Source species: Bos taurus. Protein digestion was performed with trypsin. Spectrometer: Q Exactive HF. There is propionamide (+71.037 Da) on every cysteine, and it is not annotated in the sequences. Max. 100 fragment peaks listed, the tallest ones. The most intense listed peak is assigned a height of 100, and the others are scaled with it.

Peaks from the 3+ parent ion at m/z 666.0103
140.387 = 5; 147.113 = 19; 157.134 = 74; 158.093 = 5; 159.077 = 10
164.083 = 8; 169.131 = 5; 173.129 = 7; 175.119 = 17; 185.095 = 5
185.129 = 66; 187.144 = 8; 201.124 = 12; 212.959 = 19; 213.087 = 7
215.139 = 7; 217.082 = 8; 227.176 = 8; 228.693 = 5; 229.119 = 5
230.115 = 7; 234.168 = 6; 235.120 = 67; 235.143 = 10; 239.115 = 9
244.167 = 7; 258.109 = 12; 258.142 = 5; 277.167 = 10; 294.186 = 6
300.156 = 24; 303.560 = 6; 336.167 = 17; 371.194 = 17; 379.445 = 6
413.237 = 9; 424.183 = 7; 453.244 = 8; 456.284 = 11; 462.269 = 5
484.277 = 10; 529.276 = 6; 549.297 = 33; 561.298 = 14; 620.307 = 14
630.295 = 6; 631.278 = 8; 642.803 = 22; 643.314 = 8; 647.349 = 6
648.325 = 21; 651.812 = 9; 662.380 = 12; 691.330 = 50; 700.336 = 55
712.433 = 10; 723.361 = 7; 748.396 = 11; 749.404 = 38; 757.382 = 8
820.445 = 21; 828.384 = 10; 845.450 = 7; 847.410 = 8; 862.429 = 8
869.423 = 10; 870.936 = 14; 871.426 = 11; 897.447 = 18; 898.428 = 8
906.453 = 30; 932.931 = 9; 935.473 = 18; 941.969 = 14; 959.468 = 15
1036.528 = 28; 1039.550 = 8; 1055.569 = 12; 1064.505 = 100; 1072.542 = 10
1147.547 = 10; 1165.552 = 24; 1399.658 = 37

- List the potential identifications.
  {"LAADLLPHTPSMTSSEVAR": "99%"}

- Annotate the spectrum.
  [(175.119, "y1"), (561.298, "y5"), (648.325, "y6"), (1064.505, "y10"), (1165.552, "y11"), (651.812, "y12++"), (1399.658, "y13"), (700.336, "y13++"), (870.936, "y16++"), (906.453, "y17++"), (941.969, "y18++"), (185.129, "b2"), (371.194, "b4"), (484.277, "b5"), (158.093, "y1-NH3"), (1147.547, "y11-H2O"), (642.803, "y12-H2O++"), (691.330, "y13-H2O++"), (862.429, "y16-NH3++"), (897.447, "y17-H2O++"), (157.134, "a2"), (456.284, "a5"), (201.124, "int(DL-CO)"), (217.082, "int(SE)"), (227.176, "int(LL)"), (229.119, "int(DL)"), (235.120, "int(PH)"), (239.115, "int(HT)"), (258.109, "int(AAD)"), (300.156, "int(ADL)"), (336.167, "int(PHT)"), (413.237, "int(ADLL)")]
Probable second peptide in the scan: QKEFDPTITDASLSLSSR, 3+, precursor 665.67. Ions: y4 462.269, y5 549.297, y6 662.380, y10 1036.528